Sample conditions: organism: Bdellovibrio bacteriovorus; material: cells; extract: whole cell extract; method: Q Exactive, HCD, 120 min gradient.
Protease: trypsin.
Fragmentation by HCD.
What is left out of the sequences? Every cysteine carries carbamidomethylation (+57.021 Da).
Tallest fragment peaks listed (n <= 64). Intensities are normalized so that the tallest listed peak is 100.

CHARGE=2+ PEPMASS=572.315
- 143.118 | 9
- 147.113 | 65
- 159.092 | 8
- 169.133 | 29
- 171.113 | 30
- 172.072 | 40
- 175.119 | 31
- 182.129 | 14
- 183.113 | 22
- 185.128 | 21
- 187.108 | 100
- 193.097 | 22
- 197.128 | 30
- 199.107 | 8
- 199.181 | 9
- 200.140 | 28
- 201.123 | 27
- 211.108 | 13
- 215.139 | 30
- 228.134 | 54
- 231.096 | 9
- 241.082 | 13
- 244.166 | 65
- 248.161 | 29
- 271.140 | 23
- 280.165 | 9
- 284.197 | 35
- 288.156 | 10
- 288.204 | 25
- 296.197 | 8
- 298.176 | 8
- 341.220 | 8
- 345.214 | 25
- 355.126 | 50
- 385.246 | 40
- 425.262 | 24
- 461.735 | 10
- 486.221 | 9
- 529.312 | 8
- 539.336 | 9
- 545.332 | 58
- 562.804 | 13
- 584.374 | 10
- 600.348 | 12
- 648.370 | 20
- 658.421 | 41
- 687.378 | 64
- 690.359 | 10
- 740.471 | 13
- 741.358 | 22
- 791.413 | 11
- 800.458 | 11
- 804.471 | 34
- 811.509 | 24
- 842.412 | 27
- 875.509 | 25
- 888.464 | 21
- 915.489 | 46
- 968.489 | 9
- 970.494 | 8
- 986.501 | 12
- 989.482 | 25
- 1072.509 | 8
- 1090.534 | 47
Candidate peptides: {"EENLISITPK": "high, 99%"}
Formula: C50H86N12O18; Monoisotopic mass: 1142.6183 Da; Explained intensity: 21%; Bonds covered: 5 of 9; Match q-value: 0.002; Observed mass: 1142.615 Da; Residues the ladder does not order: E1-L4, S6-I7
Annotation:
147.113,y1
231.096,a2
241.082,b2-H2O
244.166,y2
345.214,y3
355.126,b3-H2O
486.221,b4
545.332,y5
658.421,y6
Another precursor seems to contribute: VQLSPVTFTSNDHLR (3+, m/z 571.97): y1 175.119, b2 228.134, y2 288.204, b3 341.220, y3 425.262, y7 842.412, y8 989.482, y9 1090.534